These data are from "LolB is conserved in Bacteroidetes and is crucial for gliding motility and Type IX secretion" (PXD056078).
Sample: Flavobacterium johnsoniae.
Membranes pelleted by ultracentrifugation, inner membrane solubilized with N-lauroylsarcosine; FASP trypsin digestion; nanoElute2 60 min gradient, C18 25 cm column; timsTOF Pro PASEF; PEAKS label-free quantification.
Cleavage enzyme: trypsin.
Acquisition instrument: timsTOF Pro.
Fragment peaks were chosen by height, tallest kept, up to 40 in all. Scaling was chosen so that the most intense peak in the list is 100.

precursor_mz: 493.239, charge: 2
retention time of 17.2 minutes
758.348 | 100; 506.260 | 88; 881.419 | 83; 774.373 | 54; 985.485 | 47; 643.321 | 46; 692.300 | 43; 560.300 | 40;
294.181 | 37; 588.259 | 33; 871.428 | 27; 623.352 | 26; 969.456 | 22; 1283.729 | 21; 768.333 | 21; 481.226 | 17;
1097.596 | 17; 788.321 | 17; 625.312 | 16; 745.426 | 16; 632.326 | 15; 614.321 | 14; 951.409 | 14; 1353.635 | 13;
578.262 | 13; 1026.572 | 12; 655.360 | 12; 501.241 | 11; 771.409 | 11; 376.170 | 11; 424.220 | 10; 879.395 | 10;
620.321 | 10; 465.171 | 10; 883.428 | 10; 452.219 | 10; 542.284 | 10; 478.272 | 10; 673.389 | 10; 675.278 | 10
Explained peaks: 294.181 -> y2 +FK, 506.260 -> y4 +PD, 643.321 -> y5 +H, 758.348 -> y6 +D, 871.428 -> y7 +I, 692.300 -> b6, 625.312 -> y5-H2O, 675.278 -> b6-NH3, 465.171 -> int. DHPD
Candidate: NIDHPDFK (99%)
Mods: none; Chemical formula: C44H64N12O14; Intensity explained: 38%; Bond coverage: 5 of 7; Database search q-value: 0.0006; Protein's organism: Flavobacterium johnsoniae